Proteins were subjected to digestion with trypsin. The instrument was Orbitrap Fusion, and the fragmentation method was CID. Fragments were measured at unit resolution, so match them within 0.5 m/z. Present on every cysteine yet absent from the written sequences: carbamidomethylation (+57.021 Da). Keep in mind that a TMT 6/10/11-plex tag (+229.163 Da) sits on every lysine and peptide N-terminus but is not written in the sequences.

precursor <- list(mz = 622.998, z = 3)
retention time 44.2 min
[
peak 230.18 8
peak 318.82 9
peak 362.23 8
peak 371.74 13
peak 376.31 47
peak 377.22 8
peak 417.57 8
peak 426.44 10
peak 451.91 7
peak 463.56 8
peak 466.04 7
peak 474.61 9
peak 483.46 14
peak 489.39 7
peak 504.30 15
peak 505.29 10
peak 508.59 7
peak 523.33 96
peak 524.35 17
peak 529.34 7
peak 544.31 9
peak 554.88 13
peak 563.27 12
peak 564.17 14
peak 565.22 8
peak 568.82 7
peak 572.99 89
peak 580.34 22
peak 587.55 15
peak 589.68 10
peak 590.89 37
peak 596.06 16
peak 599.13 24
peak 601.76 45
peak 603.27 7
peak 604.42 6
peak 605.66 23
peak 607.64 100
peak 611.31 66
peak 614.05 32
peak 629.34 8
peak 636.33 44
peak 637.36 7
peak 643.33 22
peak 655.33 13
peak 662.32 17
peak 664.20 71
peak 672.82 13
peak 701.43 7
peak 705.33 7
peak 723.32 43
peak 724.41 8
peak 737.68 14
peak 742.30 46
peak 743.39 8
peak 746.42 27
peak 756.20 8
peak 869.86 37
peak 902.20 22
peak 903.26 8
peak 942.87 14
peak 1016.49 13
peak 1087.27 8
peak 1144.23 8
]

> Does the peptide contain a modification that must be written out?
Yes, it carries oxidation on M11.

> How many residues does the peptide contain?
Length: 12 residues.

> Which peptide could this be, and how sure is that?
EVANVCNQSLM[Oxidation]K, 0.99

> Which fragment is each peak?
- y3^2+, 318.82
- y4^2+, 362.23
- y1, 376.31
- y1 M+1, 377.22
- y5^2+, 426.44
- b6^2+, 451.91
- y6^2+, 483.46
- b7^2+, 508.59
- y2, 523.33
- y2 M+1, 524.35
- b3, 529.34
- y7^2+, 563.27
- b8^2+, 572.99
- y3, 636.33
- y3 M+1, 637.36
- b4, 643.33
- b10^2+, 672.82
- y4, 723.32
- b5, 742.30
- b5 M+1, 743.39
- b7, 1016.49

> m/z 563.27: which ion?
m/z 563.27 is y7^2+: the last 7 residues (CNQSLMK), charge 2+.